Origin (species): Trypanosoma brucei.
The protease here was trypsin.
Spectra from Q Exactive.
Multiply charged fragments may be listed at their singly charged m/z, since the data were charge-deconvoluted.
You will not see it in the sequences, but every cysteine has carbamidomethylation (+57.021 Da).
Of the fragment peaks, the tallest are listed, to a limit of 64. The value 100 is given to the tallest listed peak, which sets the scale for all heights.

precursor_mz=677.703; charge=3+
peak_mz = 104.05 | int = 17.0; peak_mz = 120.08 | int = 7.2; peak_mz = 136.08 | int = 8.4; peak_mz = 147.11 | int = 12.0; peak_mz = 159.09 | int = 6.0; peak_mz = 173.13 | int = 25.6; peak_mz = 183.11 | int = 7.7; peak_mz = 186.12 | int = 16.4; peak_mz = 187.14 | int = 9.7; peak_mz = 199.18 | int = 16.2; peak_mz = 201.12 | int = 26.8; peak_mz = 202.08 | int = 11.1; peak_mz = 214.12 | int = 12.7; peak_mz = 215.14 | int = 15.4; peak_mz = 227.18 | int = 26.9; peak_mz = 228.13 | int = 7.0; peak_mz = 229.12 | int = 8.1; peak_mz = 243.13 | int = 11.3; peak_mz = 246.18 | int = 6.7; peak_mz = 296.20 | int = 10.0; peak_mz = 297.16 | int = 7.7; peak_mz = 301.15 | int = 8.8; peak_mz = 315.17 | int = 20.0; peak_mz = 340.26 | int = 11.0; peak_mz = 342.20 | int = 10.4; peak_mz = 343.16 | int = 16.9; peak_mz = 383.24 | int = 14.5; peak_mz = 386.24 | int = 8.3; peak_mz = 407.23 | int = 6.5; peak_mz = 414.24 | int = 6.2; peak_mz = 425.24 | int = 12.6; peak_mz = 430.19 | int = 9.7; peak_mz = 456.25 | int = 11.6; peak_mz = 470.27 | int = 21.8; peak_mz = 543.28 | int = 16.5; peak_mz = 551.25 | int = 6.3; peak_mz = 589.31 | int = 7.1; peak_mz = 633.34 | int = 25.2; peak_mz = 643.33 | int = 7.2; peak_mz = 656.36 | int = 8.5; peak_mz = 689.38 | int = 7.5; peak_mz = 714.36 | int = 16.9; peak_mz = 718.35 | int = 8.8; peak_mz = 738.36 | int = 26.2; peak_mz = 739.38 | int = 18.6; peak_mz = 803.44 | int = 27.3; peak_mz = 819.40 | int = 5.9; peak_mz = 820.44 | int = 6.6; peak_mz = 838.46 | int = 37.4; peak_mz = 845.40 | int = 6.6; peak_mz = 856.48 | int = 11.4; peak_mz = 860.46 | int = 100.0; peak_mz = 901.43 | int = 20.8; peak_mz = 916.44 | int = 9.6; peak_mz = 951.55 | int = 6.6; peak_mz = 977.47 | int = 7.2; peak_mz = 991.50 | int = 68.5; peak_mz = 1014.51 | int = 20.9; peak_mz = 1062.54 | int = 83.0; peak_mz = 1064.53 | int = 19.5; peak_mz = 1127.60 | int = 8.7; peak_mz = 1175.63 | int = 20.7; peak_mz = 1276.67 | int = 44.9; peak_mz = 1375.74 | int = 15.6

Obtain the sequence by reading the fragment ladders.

The precursor m/z of 677.703 at charge 3+ translates to a neutral mass of 2030.087 Da.

y series, C-terminal end first, starting from the mass of water plus a proton (19.018):
y1 147.11: +128.09 = K
y2 246.18: +99.07 = V
y3 383.24: +137.06 = H
y4 470.27: +87.03 = S
y5 633.34: +163.07 = Y
y7 803.44: +170.10 = a gap (could be A + V, or G + L/I, in either order)
y8 860.46: +57.02 = G
y9 991.50: +131.04 = M
y10 1062.54: +71.04 = A
y11 1175.63: +113.09 = L/I
y12 1276.67: +101.04 = T
y13 1375.74: +99.07 = V
Gap between the last y ion and the whole peptide (MH+): 655.35 = unidentified residues

b series (read from the N-terminus; start 1.007, a proton):
b2 201.12: +200.11 = a gap (could be L/I + S, or T + V, in either order)
b3 315.17: +114.05 = N
b4 414.24: +99.07 = V
b5 543.28: +129.04 = E
b6 656.36: +113.08 = L/I
b8 856.48: +200.12 = a gap (could be L/I + S, or T + V, in either order)

These singly charged ions give only part of the sequence: [200.11 Da]NVELVTLAMG[170.10 Da]YSHVK. Read L as L or I.

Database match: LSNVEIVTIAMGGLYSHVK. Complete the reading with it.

200.11 Da is LS, whose residues add up to 200.116.
170.10 Da is GL, whose residues add up to 170.106.
Its calculated mass is 2030.087 Da, and the precursor gives 2030.087.

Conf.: 99%
Peak labels: immonium M = 104.05, immonium Y = 136.08, y1 = 147.11, a2 = 173.13, b2-H2O = 183.11, int NV-CO = 186.12, int TI-CO = 187.14, b2 = 201.12, int SN = 202.08, int NV = 214.12, int TI = 215.14, int GGL = 228.13, int VE = 229.12, int EI = 243.13, y2 = 246.18, b3-H2O = 297.16, int SNV = 301.15, b3 = 315.17, int VEI = 342.20, int NVE = 343.16, y3 = 383.24, a4 = 386.24, b4 = 414.24, int SNVE = 430.19, int NVEI = 456.25, y4 = 470.27, b5 = 543.28, y5 = 633.34, b6 = 656.36, y7 = 803.44, b8-H2O = 838.46, b8 = 856.48, y8 = 860.46, b9-H2O = 951.55, y9 = 991.50, y10 = 1062.54, y11 = 1175.63, y12 = 1276.67, y13 = 1375.74